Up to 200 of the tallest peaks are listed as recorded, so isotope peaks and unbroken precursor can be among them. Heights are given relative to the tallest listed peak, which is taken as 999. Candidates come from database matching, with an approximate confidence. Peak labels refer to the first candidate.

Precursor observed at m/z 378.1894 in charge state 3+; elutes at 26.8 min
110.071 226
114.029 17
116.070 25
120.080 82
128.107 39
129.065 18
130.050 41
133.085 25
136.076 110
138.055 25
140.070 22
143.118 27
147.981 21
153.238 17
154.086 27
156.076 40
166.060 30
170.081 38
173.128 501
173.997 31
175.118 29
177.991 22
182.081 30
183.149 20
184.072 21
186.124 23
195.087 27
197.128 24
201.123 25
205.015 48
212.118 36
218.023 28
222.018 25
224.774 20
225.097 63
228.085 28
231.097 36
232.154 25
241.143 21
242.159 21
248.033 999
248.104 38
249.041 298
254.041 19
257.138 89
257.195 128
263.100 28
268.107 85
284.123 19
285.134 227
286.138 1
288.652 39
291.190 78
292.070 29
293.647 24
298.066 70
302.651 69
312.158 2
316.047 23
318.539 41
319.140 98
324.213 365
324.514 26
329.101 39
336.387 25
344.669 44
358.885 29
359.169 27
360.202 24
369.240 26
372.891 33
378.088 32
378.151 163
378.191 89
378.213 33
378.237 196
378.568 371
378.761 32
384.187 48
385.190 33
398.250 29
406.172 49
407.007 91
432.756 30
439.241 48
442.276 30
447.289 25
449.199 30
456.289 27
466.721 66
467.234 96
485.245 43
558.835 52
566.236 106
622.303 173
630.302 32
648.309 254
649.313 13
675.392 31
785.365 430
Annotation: 182.08 is y1 +Y, 319.14 is y2 +H, 406.17 is y3 +S, 648.31 is y6 +GGK, 785.37 is y7 +H, 466.72 is y8(2+) +F, 201.12 is b2 +SL, 485.25 is b4 +FH, 630.30 is y6-H2O, 384.19 is y7-H2O(2+), 467.23 is b4-H2O, 173.13 is a2, 378.19 is prec(3+), 110.07 is Imm-H, 120.08 is Imm-F, 136.08 is Imm-Y, 649.31 is y6+i
Putative peptide: SLFHGGKSHY
Chance of being right: 99%
Source protein: Zinc finger protein 552 (ZNF552, Q9H707)
Species: Homo sapiens
Precursor neutral mass: 1131.546 Da
Residues the ladder does not order: S1-L2, G5-K7

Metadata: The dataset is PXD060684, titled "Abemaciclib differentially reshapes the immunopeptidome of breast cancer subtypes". Taxon: Homo sapiens. Recorded for this sample: strain: CAMA-1; material: cell line; health: breast adenocarcinoma (HR+); treatment: abemaciclib. Peptides analyzed as is, no protease digest. The mass spectrometer used for acquisition was LTQ FT.